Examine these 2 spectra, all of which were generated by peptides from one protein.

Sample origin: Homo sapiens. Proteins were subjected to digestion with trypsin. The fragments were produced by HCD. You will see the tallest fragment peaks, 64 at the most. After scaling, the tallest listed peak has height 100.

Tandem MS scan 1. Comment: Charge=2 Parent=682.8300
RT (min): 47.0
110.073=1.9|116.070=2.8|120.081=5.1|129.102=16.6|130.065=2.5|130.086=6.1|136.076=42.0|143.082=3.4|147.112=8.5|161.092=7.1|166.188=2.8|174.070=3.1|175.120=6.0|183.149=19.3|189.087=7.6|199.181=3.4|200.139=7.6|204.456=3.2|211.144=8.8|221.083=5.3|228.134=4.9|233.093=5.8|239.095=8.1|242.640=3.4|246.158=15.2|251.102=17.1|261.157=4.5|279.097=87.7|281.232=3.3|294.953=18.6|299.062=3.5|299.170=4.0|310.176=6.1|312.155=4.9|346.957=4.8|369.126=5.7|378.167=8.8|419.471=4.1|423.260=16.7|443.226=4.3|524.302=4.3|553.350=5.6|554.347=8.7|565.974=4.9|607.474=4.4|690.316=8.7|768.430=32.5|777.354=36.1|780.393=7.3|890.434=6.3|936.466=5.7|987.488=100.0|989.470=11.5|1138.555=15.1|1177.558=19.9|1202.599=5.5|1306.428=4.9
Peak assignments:
- 175.120: y1
- 246.158: y2
- 690.316: y5
- 777.354: y6
- 890.434: y7
- 987.488: y8
- 279.097: b2
- 378.167: b3
- 251.102: a2
- 183.149: int PL-CO
- 211.144: int PL
- 312.155: int DVP
- 136.076: immonium Y
What it could be:
1. YDVPLSWEQ[+0.9840]AR [99%]

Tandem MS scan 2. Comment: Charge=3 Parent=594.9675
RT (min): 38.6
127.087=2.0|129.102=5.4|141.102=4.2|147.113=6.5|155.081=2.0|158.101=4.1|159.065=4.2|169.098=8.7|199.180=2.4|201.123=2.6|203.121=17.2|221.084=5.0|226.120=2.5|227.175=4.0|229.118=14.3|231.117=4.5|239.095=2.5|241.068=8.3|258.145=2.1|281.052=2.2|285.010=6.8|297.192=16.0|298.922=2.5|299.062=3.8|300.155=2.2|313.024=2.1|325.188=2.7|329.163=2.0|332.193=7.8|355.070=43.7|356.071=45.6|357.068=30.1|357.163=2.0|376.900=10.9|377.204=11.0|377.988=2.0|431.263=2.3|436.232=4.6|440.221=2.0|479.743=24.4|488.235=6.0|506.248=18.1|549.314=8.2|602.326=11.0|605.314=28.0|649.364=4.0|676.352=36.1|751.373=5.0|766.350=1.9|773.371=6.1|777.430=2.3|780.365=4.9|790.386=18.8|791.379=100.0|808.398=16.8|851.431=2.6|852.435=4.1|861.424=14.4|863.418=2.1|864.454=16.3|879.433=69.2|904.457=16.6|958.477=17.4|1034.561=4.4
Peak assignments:
- 147.113: y1
- 377.204: y3
- 506.248: y4
- 605.314: y5
- 676.352: y6
- 791.379: y7
- 904.457: y8
- 436.232: b5
- 549.314: b6
- 751.373: b8
- 808.398: b9
- 879.433: b10
- 440.221: b10²⁺
- 129.102: y1-H2O
- 258.145: y2-H2O
- 488.235: y4-H2O
- 773.371: y7-H2O
- 958.477: y9-NH3
- 479.743: y9-NH3²⁺
- 790.386: b9-H2O
- 861.424: b10-H2O
- 201.123: int LS
- 229.118: int ID
- 300.155: int AID
What it could be:
1. VAHGALSDGAIDAVETQ[+0.9840]K [99%]

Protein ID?
Germinal-center associated nuclear protein (MCM3AP, O60318).